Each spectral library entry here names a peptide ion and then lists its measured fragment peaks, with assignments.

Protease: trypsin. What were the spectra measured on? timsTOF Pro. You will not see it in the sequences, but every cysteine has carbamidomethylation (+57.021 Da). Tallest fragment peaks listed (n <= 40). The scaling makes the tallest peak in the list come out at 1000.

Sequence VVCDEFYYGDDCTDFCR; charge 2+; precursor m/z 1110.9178
[335.149,12] <y2> | [359.173,14] <b3> | [375.132,12] <int VCD> | [405.108,37] <int CDE> | [474.202,25] <b4> | [482.215,16] <y3> | [532.171,17] | [552.170,22] <int CDEF>
[597.242,41] <y4> | [603.242,96] <b5> | [637.259,13] | [651.244,26] | [698.286,33] <y5> | [702.310,11] | [715.240,40] | [723.322,14]
[732.305,14] <b6-H2O> | [750.307,144] <b6> | [767.301,11] | [814.306,41] | [858.320,33] <y6> | [878.302,17] | [885.372,18] <a7> | [886.378,40]
[913.369,102] <b7> | [973.345,44] <y7> | [1003.848,11] | [1076.436,82] <b8> | [1081.459,10] | [1088.370,38] <y8> | [1113.384,21] | [1134.468,21]
[1145.393,203] <y9> | [1308.462,83] <y10> | [1471.523,85] <y11> | [2022.689,198] <y15> | [2121.731,23] <y16> | [2202.810,80] | [2220.820,1000] <prec>
Probability: 99%

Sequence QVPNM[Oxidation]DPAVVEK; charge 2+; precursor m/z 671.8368
[268.163,27] <int PAV> | [393.144,26] | [410.162,40] | [474.166,87] <int PNM[Oxidation]D> | [474.290,42] <y4> | [510.745,29] | [536.247,30] | [549.264,35] <y10-H2O(2+)>
[549.721,25] | [549.757,42] <y10-NH3(2+)> | [563.165,29] | [631.822,32] | [642.251,90] <int PNM[Oxidation]DPA> | [642.379,262] <y6> | [662.832,84] <prec-H2O(2+)> | [663.329,95] <prec-NH3(2+)>
[677.241,28] | [677.321,48] | [696.279,32] | [741.320,155] | [753.293,27] | [757.365,85] | [757.409,86] <y7> | [776.393,37]
[792.310,46] | [840.389,79] | [856.317,143] | [903.335,38] | [904.446,30] <y8> | [950.431,51] <b9-H2O> | [969.442,35] | [1017.479,55]
[1018.489,175] <y9> | [1033.526,56] | [1035.445,58] | [1051.538,329] <y10-CH4SO> | [1098.449,160] | [1115.537,1000] <y10> | [1342.631,154] | [1343.572,69]
Probability: 99%

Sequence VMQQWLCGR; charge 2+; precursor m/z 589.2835
[217.068,41] | [232.140,44] <y2> | [299.124,32] | [340.193,35] | [371.136,44] | [375.142,186] <y3-NH3> | [380.686,31] | [388.164,68] <int MQQ>
[392.168,203] <y3> | [409.146,42] | [426.176,80] | [460.203,39] | [474.194,35] | [505.252,546] <y4> | [522.227,52] | [539.255,45]
[546.249,59] | [580.262,34] | [644.340,40] | [655.291,38] <b5-H2O> | [658.282,54] | [674.307,108] <y5-NH3> | [691.330,1000] <y5> | [691.353,33]
[742.321,44] | [784.353,38] | [801.389,101] | [802.363,312] <y6-NH3> | [819.391,893] <y6> | [851.419,32] | [853.388,67] | [912.401,122]
[929.435,120] | [929.438,44] | [930.423,407] <y7-NH3> | [930.489,36] | [947.446,659] <y7> | [947.468,67] | [948.487,34] | [1078.490,108] <y8>
Probability: 99%